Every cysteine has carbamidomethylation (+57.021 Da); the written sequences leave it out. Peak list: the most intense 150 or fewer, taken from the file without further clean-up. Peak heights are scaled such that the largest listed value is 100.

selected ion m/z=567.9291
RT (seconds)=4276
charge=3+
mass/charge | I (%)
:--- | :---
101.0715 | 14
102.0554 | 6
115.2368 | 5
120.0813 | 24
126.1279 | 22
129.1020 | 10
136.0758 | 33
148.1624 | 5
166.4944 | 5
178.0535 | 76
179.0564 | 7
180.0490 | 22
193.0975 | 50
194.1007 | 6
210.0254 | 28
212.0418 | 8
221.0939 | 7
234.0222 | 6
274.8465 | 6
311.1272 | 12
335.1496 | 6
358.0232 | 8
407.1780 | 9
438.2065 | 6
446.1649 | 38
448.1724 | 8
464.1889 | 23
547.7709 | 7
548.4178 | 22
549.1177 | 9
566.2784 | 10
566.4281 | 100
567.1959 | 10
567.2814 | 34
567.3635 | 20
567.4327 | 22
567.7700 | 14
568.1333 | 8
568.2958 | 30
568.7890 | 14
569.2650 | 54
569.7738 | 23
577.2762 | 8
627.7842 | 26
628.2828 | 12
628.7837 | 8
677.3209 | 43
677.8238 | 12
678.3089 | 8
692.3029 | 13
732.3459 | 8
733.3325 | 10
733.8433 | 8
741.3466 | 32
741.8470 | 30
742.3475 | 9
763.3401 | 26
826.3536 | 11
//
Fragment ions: no assignments
Interpretation: unknown

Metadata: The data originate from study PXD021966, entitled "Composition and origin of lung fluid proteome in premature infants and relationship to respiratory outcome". Organism(s): Homo sapiens. Sample conditions: material: tracheal aspirate; clinical group: intubated premature infant with lung injury. Digest: trypsin. Mass spectrometer Q Exactive, fragmentation HCD.